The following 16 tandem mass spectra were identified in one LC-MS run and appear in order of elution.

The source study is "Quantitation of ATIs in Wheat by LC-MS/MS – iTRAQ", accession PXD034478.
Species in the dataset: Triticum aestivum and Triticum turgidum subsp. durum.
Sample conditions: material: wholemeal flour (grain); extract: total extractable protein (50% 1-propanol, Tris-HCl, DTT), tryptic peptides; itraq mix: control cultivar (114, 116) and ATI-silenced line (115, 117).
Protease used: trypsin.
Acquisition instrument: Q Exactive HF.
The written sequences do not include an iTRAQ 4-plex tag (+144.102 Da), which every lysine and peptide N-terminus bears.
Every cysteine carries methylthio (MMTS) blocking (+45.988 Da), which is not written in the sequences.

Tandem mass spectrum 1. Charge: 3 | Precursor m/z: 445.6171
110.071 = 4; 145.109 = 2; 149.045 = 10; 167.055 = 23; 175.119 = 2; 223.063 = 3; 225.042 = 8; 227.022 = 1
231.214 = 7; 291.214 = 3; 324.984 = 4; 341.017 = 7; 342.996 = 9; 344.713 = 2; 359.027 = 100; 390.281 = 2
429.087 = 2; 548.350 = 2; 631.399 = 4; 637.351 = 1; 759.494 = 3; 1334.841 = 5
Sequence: VKDGVSAVK
Confidence in the match: 90%
Not ruled out: none close
Cleavages seen: 5 of 8
Matched peaks: 145.109 intact tag; 291.214 y1; 344.713 b4(2+); 390.281 y2; 548.350 y4; 631.399 b3

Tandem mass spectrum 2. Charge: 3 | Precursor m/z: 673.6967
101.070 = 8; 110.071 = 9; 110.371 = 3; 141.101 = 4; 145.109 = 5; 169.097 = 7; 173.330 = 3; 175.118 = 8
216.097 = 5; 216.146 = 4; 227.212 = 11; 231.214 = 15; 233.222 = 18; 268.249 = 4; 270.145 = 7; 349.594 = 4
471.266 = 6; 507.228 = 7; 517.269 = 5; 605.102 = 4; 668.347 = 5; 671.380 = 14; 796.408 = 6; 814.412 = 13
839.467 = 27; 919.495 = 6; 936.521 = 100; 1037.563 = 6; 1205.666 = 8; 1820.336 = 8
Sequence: APASQSQPATPPAPVASAAR
Confidence in the match: 90%
Not ruled out: none close
Cleavages seen: 8 of 19
Matched peaks: 101.070 imm. Q; 141.101 internal PA-CO; 145.109 intact tag; 169.097 internal PA; 175.118 y1; 216.097 internal SQ; 216.146 b1; 270.145 internal PAT; 471.266 b4; 668.347 b6-H2O; 671.380 y7; 796.408 b7-H2O; 814.412 b7; 839.467 y9; 919.495 y10-NH3; 936.521 y10; 1037.563 y11; 1205.666 y13

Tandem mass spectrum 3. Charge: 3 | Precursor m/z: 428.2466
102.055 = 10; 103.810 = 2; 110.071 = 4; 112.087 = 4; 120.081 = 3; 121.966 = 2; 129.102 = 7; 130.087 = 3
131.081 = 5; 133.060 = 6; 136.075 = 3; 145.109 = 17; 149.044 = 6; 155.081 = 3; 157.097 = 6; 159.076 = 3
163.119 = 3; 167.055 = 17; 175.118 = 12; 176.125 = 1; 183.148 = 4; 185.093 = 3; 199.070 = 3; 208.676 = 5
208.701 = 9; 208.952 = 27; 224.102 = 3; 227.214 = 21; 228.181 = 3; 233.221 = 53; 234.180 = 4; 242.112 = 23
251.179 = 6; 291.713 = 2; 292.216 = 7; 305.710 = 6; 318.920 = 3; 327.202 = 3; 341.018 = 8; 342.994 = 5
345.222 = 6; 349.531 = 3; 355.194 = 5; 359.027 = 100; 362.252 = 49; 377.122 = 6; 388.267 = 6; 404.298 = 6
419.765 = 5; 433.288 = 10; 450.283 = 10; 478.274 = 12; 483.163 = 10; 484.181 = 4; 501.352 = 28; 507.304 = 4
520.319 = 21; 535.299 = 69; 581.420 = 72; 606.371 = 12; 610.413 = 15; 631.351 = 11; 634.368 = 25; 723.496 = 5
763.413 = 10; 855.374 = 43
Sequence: YGLGVESAAK
Confidence in the match: 99%
Not ruled out: none close
Cleavages seen: 6 of 9
Matched peaks: 102.055 imm. E; 136.075 imm. Y; 145.109 intact tag; 327.202 internal GLGV; 345.222 y2-NH3; 362.252 y2; 433.288 y3; 450.283 a3; 478.274 b3; 507.304 a4; 520.319 y4; 535.299 b4; 606.371 a5; 631.351 y5-H2O; 634.368 b5; 763.413 b6

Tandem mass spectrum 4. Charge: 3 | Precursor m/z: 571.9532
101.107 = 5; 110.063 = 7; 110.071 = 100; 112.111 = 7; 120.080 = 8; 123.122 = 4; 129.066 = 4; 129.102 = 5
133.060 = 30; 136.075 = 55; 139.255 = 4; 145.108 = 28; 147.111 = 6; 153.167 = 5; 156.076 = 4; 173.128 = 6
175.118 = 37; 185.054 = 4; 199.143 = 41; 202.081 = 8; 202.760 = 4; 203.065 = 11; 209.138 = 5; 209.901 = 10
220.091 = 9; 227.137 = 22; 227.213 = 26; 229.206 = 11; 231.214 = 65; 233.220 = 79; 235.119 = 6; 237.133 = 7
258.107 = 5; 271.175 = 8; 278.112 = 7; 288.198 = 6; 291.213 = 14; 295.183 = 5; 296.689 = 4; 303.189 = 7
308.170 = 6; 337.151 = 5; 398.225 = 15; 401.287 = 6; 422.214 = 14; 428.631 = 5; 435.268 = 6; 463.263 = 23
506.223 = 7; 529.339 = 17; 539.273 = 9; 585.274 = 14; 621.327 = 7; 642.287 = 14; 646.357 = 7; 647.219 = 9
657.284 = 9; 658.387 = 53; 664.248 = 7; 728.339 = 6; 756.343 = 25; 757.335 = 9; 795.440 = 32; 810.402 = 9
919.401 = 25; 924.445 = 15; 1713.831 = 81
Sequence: YNYGNYHEQLLR
Confidence in the match: 99%
Not ruled out: none close
Cleavages seen: 10 of 11
Matched peaks: 110.071 imm. H; 136.075 imm. Y; 145.108 intact tag; 175.118 y1; 271.175 y2-NH3; 288.198 y2; 308.170 b1; 398.225 y6(2+); 401.287 y3; 422.214 b2; 529.339 y4; 585.274 b3; 657.284 b9(2+); 658.387 y5; 756.343 b5; 795.440 y6; 919.401 b6; 1713.831 parent

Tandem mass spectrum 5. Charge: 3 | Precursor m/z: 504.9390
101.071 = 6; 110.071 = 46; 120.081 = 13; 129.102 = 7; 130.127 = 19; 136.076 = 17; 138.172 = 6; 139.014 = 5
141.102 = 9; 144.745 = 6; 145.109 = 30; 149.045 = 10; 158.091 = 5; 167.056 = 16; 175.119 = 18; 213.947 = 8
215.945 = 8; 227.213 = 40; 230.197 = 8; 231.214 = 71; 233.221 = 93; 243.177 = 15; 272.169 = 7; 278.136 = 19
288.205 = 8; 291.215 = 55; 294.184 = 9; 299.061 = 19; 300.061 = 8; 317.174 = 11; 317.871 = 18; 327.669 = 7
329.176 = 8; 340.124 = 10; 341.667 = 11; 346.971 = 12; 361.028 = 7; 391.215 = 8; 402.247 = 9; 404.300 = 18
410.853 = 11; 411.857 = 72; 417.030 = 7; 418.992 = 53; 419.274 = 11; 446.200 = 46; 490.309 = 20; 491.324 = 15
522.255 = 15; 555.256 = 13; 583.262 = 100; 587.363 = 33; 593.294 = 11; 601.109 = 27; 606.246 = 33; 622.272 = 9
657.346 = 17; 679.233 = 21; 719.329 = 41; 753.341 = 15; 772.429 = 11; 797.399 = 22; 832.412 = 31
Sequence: VM[Oxidation]MAVNESSLK
Confidence in the match: 85%
Not ruled out: VMM[Oxidation]AVNESSLK (5%)
Localization is not certain.
Cleavages seen: 6 of 10
Matched peaks under the best match: 145.109 intact tag; 291.215 y1; 391.215 b2; 404.300 y2; 491.324 y3; 522.255 b3; 593.294 b4

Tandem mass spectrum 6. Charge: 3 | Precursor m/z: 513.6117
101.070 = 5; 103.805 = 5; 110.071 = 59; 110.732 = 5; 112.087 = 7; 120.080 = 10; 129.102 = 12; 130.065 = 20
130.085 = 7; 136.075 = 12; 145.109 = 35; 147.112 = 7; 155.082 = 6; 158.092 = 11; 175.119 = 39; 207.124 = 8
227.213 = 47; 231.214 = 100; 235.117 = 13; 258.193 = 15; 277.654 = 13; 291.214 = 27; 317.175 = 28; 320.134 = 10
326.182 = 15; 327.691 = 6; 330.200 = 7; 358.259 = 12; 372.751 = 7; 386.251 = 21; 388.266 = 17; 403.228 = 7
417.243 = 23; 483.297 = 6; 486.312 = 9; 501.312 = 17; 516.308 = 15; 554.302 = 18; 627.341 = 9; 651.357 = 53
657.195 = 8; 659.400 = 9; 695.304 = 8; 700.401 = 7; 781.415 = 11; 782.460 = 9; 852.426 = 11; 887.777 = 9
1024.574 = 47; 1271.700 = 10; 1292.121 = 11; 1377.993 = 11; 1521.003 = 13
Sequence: LVSGWSNPHLER
Confidence in the match: 99%
Not ruled out: none close
Cleavages seen: 7 of 11
Matched peaks: 110.071 imm. H; 112.087 imm. R-NH3; 145.109 intact tag; 158.092 y1-NH3; 175.119 y1; 258.193 b1; 277.654 y4(2+); 317.175 y5-H2O(2+); 326.182 y5(2+); 417.243 y3; 483.297 b4-H2O; 501.312 b4; 554.302 y4; 651.357 y5; 852.426 y7

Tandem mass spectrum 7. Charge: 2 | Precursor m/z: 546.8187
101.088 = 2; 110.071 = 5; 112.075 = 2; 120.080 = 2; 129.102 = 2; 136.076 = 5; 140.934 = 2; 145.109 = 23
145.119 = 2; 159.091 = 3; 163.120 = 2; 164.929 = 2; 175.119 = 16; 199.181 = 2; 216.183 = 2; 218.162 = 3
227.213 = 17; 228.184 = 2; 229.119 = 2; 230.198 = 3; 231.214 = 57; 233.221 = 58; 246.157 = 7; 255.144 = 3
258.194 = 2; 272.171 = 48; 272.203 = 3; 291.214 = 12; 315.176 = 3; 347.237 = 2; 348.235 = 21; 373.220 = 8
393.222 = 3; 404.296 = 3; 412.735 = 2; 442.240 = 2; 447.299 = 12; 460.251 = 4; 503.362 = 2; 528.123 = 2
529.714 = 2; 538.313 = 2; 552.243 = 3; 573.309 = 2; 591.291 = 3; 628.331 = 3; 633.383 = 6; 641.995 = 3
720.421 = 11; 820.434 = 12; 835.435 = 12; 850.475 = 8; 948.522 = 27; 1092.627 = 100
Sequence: LDSWVGK
Confidence in the match: 99%
Not ruled out: none close
Cleavages seen: 6 of 6
Matched peaks: 145.109 intact tag; 159.091 imm. W; 230.198 a1; 258.194 b1; 291.214 y1; 348.235 y2; 373.220 b2; 442.240 b3-H2O; 447.299 y3; 460.251 b3; 633.383 y4; 720.421 y5; 835.435 y6; 1092.627 parent

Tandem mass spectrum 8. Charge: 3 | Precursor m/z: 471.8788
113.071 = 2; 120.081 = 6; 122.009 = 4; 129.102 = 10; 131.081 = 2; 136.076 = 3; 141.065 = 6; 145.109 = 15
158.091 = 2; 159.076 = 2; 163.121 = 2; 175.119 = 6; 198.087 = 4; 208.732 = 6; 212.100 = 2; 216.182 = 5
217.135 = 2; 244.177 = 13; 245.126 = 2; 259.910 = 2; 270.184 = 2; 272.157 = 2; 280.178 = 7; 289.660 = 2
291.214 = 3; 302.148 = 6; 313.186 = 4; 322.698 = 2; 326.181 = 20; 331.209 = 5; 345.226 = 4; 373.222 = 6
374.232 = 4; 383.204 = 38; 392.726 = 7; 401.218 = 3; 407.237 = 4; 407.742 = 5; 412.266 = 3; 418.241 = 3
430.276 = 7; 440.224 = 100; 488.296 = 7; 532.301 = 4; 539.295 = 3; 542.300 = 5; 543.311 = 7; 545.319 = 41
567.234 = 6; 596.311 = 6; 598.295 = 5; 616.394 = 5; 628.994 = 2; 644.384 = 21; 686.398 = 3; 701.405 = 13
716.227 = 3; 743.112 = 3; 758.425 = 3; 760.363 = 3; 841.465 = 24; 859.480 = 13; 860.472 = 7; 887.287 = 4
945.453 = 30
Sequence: VSVPGGGCCSGVR
Confidence in the match: 90%
Not ruled out: none close
Cleavages seen: 8 of 12
Matched peaks: 145.109 intact tag; 158.091 y1-NH3; 175.119 y1; 216.182 a1; 244.177 b1; 331.209 b2; 401.218 y4-NH3; 412.266 b3-H2O; 418.241 y4; 430.276 b3; 567.234 y5; 716.227 y6; 887.287 y9

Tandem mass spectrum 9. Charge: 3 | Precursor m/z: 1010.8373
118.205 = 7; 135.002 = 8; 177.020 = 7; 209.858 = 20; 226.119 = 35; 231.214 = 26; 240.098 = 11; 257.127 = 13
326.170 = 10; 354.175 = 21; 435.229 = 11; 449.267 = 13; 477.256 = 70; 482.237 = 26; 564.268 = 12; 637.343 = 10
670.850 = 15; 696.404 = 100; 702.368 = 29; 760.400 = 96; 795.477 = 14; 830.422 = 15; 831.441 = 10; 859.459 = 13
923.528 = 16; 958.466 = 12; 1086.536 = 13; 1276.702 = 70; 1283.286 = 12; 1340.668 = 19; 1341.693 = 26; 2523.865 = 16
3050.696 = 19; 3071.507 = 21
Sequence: FGQPQQQQGQSFGQPQQQVPVEIM[Oxidation]R
Confidence in the match: 90%
Not ruled out: none close
Cleavages seen: 8 of 24
Matched peaks: 326.170 internal PVE; 354.175 internal QPQ; 435.229 y3; 449.267 a3; 477.256 b3; 482.237 internal QPQQ; 670.850 y11(2+); 696.404 y6-CH4SO; 702.368 b5; 760.400 y6; 830.422 b6; 859.459 y7; 923.528 y8-CH4SO; 1086.536 b8; 1276.702 y11-CH4SO

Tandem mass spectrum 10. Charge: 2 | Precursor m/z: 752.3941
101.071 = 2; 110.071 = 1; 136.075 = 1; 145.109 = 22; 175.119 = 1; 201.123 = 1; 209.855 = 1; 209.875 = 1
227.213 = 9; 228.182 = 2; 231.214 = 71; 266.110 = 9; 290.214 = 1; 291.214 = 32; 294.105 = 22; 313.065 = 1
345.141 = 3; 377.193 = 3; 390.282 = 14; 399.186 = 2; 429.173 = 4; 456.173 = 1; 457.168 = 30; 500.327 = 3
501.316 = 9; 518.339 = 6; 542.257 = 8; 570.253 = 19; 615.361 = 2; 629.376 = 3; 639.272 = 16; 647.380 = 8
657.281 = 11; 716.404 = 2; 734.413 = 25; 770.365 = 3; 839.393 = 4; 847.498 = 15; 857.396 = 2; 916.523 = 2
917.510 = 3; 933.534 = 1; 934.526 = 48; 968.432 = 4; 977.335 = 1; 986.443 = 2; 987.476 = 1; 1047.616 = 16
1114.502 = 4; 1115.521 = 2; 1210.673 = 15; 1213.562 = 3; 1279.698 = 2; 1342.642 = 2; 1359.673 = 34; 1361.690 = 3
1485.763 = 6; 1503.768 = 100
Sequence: CYISLSEQVK
Confidence in the match: 99%
Not ruled out: none close
Cleavages seen: 9 of 9
Matched peaks: 101.071 imm. Q; 136.075 imm. Y; 145.109 intact tag; 201.123 internal IS; 266.110 a1; 291.214 y1; 294.105 b1; 345.141 internal SEQ; 390.282 y2; 429.173 a2; 457.168 b2; 500.327 y3-H2O; 501.316 y3-NH3; 518.339 y3; 542.257 a3; 570.253 b3; 629.376 y4-H2O; 639.272 b4-H2O; 647.380 y4; 657.281 b4; 716.404 y5-H2O; 734.413 y5; 770.365 b5; 839.393 b6-H2O; 847.498 y6; 857.396 b6; 916.523 y7-H2O; 917.510 y7-NH3; 934.526 y7; 968.432 b7-H2O; 986.443 b7; 1047.616 y8; 1114.502 b8; 1210.673 y9; 1213.562 b9; 1503.768 parent

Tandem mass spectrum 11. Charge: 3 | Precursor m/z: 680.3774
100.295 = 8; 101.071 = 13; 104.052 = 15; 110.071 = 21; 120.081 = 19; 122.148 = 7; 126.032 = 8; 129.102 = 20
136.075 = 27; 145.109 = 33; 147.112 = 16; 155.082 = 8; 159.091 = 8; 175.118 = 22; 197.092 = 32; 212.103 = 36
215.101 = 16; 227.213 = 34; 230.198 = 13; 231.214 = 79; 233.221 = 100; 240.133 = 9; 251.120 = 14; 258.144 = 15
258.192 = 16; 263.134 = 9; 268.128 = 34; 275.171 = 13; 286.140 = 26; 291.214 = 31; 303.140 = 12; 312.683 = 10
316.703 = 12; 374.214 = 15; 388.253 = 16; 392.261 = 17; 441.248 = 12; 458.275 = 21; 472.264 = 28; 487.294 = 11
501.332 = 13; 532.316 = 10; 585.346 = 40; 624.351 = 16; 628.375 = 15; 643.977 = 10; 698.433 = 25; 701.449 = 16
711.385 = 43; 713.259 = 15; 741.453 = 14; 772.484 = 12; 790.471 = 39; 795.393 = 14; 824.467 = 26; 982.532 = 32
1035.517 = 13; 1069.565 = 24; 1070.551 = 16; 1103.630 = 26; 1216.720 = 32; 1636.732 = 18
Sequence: AQQLLGGSASSALSHLAQR
Confidence in the match: 99%
Not ruled out: none close
Cleavages seen: 11 of 18
Matched peaks: 101.071 imm. Q; 110.071 imm. H; 145.109 intact tag; 175.118 y1; 312.683 y5(2+); 374.214 y3; 472.264 b3; 487.294 y4; 585.346 b4; 624.351 y5; 698.433 b5; 711.385 y6; 824.467 y7; 982.532 y9; 1069.565 y10

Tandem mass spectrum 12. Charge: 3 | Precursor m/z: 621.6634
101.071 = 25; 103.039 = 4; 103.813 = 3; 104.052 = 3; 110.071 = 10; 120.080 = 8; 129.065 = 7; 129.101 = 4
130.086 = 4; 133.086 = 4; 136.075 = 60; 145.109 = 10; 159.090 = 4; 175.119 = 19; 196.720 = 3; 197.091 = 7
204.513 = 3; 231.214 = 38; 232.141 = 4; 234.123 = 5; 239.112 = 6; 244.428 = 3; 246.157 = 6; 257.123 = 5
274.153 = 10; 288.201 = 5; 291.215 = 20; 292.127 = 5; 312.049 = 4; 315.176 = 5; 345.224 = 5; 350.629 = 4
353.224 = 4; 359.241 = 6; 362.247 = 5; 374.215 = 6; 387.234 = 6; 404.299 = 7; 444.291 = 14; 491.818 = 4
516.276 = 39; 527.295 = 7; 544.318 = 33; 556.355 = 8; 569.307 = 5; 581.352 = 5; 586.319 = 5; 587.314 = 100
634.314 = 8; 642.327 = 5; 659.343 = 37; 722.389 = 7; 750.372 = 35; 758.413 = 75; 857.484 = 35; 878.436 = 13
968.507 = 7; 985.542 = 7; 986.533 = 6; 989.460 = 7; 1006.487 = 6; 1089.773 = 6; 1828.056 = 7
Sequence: ELEAYQQVVDQQLR
Confidence in the match: 99%
Not ruled out: none close
Cleavages seen: 12 of 13
Matched peaks: 101.071 imm. Q; 136.075 imm. Y; 145.109 intact tag; 175.119 y1; 246.157 a1; 257.123 internal QQ; 274.153 b1; 288.201 y2; 292.127 internal YQ; 359.241 a2; 387.234 b2; 516.276 b3; 527.295 y4-NH3; 544.318 y4; 569.307 b4-H2O; 587.314 b4; 642.327 y5-NH3; 659.343 y5; 750.372 b5; 758.413 y6; 857.484 y7; 878.436 b6; 968.507 y8-NH3; 985.542 y8; 989.460 b7-NH3; 1006.487 b7

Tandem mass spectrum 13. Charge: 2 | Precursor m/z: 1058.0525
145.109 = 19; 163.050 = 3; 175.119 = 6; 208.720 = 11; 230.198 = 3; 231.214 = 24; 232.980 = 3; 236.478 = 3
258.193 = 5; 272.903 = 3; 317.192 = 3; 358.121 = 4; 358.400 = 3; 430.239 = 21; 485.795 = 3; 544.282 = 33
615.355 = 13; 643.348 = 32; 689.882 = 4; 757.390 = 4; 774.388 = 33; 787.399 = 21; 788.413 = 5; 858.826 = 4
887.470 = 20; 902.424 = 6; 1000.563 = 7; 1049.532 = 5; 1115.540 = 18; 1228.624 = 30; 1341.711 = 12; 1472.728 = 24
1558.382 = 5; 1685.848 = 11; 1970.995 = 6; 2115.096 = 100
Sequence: IGDNVMIINVDNVQEAAR
Confidence in the match: 99%
Not ruled out: none close
Cleavages seen: 11 of 17
Matched peaks: 145.109 intact tag; 175.119 y1; 230.198 a1; 258.193 b1; 317.192 y3; 430.239 b3; 544.282 b4; 615.355 a5; 643.348 b5; 774.388 b6; 787.399 y7; 887.470 b7; 902.424 y8; 1000.563 b8; 1049.532 parent-NH3(2+); 1115.540 y10; 1228.624 y11; 1341.711 y12; 1472.728 y13; 1685.848 y15; 2115.096 parent

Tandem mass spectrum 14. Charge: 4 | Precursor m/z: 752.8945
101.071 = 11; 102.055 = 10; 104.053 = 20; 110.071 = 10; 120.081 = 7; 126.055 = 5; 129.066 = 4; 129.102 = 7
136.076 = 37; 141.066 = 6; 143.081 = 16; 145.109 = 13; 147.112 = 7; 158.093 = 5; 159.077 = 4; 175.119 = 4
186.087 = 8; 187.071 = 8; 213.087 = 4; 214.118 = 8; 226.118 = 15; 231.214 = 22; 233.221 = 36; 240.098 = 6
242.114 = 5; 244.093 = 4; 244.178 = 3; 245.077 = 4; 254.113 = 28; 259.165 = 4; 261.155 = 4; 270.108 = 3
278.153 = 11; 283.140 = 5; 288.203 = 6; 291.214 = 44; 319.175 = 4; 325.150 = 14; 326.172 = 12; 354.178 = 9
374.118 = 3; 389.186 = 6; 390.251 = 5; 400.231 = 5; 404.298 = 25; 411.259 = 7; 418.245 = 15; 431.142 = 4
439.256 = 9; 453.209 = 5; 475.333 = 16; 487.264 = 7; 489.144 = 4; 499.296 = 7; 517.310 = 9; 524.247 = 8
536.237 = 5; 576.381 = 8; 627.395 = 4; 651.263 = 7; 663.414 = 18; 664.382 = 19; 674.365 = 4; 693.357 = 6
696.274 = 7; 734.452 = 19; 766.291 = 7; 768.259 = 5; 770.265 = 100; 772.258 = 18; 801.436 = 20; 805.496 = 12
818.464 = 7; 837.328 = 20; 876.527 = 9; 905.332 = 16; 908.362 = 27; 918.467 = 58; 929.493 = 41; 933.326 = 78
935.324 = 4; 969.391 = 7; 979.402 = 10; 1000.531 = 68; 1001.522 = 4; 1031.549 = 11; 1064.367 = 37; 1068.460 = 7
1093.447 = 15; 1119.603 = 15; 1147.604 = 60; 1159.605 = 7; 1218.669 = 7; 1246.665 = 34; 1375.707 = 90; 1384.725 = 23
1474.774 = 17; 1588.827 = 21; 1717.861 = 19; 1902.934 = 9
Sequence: VSSVFHQAFVEVNEQGTEAAASTAIK
Confidence in the match: 99%
Not ruled out: none close
Cleavages seen: 22 of 25
Matched peaks: 101.071 imm. Q; 102.055 imm. E; 110.071 imm. H; 120.081 imm. F; 141.066 internal GT-H2O; 143.081 internal AA; 145.109 intact tag; 158.093 internal QG-CO; 159.077 internal GT; 186.087 internal QG; 214.118 internal VN; 244.093 internal NE; 244.178 b1; 291.214 y1; 390.251 a3; 400.231 b3-H2O; 404.298 y2; 418.245 b3; 475.333 y3; 499.296 b4-H2O; 517.310 b4; 576.381 y4; 663.414 y5; 664.382 b5; 734.452 y6; 801.436 b6; 805.496 y7; 876.527 y8; 929.493 b7; 1000.531 b8; 1119.603 a9; 1147.604 b9; 1218.669 a10; 1246.665 b10; 1375.707 b11; 1474.774 b12; 1588.827 b13; 1717.861 b14; 1902.934 b16

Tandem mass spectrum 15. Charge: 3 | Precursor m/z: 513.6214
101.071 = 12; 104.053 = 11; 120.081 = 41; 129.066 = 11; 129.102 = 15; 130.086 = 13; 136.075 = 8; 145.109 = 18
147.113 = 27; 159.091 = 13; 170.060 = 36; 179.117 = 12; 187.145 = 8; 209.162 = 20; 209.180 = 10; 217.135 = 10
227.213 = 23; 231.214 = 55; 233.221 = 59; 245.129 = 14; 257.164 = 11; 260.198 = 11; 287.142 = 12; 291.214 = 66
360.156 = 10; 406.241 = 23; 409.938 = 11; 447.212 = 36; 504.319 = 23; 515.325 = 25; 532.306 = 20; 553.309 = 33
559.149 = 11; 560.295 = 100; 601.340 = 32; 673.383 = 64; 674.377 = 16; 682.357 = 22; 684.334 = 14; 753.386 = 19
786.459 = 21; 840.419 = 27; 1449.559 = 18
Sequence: NMGLLLAEFDK
Confidence in the match: 99%
Not ruled out: none close
Cleavages seen: 8 of 10
Matched peaks: 104.053 imm. M; 120.081 imm. F; 145.109 intact tag; 291.214 y1; 406.241 y2; 447.212 b3; 532.306 a4; 553.309 y3; 560.295 b4; 673.383 b5; 682.357 y4; 753.386 y5; 786.459 b6

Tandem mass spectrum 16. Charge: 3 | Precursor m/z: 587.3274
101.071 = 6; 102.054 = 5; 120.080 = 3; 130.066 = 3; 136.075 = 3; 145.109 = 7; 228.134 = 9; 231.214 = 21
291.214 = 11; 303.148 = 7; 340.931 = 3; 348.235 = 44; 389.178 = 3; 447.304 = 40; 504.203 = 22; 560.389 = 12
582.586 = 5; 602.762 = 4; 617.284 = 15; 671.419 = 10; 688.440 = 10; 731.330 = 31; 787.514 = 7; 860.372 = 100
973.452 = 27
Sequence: EDDLNEIVQLVGK
Confidence in the match: 99%
Not ruled out: none close
Cleavages seen: 11 of 12
Matched peaks: 101.071 imm. Q; 102.054 imm. E; 145.109 intact tag; 228.134 internal LN; 291.214 y1; 348.235 y2; 389.178 b2; 447.304 y3; 504.203 b3; 560.389 y4; 617.284 b4; 671.419 y5-NH3; 688.440 y5; 731.330 b5; 787.514 y6; 860.372 b6; 973.452 b7